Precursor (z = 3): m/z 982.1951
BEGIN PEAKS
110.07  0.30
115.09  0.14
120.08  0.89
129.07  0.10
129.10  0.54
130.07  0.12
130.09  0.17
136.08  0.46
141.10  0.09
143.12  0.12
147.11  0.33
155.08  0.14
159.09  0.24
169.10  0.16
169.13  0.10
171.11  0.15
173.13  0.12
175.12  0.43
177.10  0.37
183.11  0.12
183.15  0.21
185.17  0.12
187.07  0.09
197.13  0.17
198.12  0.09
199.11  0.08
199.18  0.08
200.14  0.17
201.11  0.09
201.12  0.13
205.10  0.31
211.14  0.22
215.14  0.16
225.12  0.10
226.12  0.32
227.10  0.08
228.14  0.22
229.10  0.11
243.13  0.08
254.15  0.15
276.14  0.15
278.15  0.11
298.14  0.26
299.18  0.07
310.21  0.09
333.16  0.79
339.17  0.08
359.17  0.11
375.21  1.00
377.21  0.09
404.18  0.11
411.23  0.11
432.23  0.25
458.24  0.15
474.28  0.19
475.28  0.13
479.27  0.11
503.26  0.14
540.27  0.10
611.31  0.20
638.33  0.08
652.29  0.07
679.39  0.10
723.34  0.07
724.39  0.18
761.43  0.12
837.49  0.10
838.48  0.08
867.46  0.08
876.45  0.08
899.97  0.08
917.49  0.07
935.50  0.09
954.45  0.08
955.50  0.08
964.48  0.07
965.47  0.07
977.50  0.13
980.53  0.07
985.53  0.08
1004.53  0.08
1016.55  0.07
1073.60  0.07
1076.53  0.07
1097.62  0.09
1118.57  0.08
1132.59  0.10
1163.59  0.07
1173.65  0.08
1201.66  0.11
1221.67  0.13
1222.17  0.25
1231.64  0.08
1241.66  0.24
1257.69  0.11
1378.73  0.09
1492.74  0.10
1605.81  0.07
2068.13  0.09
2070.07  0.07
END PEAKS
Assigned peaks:
147.11 y1 +K
278.15 y2 +M
375.21 y3 +P
474.28 y4 +V
917.49 y9
1241.66 y12 +PNI
1378.73 y13 +H
1016.55 y19^2+
1221.67 y23^2+
205.10 b2 +GF
333.16 b3 +Q
432.23 b4 +V
503.26 b5 +A
129.10 y1-18
130.09 y1-17
177.10 a2
298.14 internal PAE
411.23 internal PAEI
540.27 internal PAEIE
611.31 internal PAEIEA
110.07 imm(H)
120.08 imm(F)
1222.17 y23^2+ 13C
Match: GFQVAPAEIEALLLNHPNISDAAVVPMK
ID confidence: 75%
Competing matches: GFQVAPAELEALLLNHPNISDAAVVPMK, probability 20%
I/L variants: identical fragment masses.

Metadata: Enzymatic digestion was performed using trypsin. Note that fragmentation was by HCD.